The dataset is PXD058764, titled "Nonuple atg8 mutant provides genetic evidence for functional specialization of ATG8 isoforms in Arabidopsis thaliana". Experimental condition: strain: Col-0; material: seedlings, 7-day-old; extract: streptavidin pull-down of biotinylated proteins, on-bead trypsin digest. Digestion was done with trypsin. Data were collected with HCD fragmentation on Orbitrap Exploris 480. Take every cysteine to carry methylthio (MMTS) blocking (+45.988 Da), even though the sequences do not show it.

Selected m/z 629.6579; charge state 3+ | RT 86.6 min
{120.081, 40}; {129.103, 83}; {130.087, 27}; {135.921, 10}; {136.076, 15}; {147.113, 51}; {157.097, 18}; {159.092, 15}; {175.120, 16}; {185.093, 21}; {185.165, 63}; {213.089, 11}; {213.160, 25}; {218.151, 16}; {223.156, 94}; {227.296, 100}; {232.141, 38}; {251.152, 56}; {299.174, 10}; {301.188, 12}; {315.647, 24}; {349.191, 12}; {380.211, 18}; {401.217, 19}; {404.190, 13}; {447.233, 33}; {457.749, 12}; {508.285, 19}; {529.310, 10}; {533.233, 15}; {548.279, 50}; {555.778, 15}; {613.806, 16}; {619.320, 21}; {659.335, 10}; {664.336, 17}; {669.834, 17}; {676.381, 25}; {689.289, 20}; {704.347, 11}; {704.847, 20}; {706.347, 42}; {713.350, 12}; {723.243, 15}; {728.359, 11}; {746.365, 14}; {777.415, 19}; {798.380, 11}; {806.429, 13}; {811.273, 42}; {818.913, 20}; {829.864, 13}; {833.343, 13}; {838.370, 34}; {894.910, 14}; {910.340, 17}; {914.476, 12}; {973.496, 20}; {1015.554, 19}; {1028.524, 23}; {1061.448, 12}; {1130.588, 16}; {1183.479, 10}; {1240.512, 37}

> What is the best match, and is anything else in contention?
HIFNFSLNHIDSLMAK
ID confidence: 99%

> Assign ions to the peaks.
a2 (223.156), y1-H2O (129.103), b2 (251.152), y1 (147.113), F immonium (120.081), y1-NH3 (130.087), y9 (1028.524), b8 (973.496), y14++ (818.913), b12-NH3++ (704.847), y7 (777.415), b3-H2O (380.211), y6 (664.336), b11++ (669.834), y2 (218.151), b9++ (555.778), b6 (746.365), b12++ (713.350), y8 (914.476), y3 (349.191), y8++ (457.749), b6-H2O (728.359), b12-H2O++ (704.347), b5 (659.335)

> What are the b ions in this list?
b2, b5, b6, b8, b9, b11 and b12.